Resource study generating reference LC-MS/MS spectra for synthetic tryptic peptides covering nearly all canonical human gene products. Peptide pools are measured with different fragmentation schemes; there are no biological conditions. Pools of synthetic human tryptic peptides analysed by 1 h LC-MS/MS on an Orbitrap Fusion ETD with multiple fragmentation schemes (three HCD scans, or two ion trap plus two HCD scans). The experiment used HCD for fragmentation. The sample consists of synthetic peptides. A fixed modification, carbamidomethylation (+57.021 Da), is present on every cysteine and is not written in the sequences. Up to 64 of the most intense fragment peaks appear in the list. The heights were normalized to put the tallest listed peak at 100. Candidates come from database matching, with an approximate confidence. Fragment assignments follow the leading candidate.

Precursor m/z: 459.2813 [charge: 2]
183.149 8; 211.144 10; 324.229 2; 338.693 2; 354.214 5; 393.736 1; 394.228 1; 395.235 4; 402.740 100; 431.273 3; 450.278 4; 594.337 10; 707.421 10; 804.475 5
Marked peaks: 183.149 (a2) | 211.144 (b2) | 324.229 (b3) | 354.214 (y5^2) | 394.228 (y6-NH3^2) | 402.740 (y6^2) | 431.273 (y3) | 450.278 (precursor-H2O^2) | 594.337 (y4) | 707.421 (y5) | 804.475 (y6)
Match: LPIYQRK
Est. probability: 98%
Modified residues: none
Matched intensity: 96%
Stretches of unproven order: Q5-K7